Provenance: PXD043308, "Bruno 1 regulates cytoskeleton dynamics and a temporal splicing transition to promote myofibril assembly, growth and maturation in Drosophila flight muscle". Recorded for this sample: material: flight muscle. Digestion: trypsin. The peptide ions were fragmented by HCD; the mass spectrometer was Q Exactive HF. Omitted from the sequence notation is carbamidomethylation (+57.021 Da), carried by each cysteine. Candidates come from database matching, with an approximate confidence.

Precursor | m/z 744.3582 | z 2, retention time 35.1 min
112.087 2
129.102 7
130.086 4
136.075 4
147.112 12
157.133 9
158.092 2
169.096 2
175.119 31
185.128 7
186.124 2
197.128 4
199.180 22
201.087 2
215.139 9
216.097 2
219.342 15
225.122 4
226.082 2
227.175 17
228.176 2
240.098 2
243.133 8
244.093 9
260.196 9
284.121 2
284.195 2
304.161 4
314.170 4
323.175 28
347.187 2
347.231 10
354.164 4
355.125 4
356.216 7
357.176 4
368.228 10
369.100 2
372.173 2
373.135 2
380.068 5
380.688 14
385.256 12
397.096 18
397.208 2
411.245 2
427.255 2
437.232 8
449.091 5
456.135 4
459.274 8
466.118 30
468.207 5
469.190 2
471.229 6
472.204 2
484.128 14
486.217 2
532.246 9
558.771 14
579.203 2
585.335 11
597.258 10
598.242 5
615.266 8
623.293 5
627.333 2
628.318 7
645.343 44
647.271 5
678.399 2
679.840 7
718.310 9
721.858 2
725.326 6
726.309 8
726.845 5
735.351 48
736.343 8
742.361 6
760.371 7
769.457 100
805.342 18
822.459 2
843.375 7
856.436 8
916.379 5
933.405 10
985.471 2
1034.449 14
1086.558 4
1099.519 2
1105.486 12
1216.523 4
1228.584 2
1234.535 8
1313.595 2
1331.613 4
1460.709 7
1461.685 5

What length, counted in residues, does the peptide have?
12 amino acid residues.

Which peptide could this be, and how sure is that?
ELENELDGEQRR
Chance of being right: 0.99

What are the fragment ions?
  112.09 imm(R-NH3)
  158.09 y1-NH3
  175.12 y1
  215.14 a2
  225.12 b2-H2O
  243.13 b2
  354.16 b3-H2O
  355.13 int ENE-H2O
  357.18 int LEN
  372.17 b3
  373.14 int ENE
  380.69 y6²⁺
  437.23 y7²⁺
  459.27 y3
  468.21 b4-H2O
  469.19 b4-NH3
  471.23 int GEQR
  472.20 int NELD
  486.22 b4
  558.77 y9²⁺
  597.26 b5-H2O
  598.24 b5-NH3
  615.27 b5
  623.29 y10²⁺
  627.33 y5-H2O
  628.32 y5-NH3
  645.34 y5
  679.84 y11²⁺
  735.35 parent-H2O²⁺
  742.36 y6-H2O
  760.37 y6
  843.38 b7
  856.44 y7-NH3
  985.47 y8-NH3
  1099.52 y9-NH3
  1313.60 b11

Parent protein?
Myosin heavy chain, muscle (Mhc, P05661), residues 1820 to 1831; the same sequence is also encoded elsewhere (other genes: 1).

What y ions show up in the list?
y1, y3, y5, y6, y7, y9, y10 and y11.

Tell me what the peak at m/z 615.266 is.
The peak at m/z 615.266 comes from b5, that is, the first 5 residues (ELENE), charge 1+.

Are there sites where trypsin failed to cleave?
Missed cleavage count: 1; located after R11.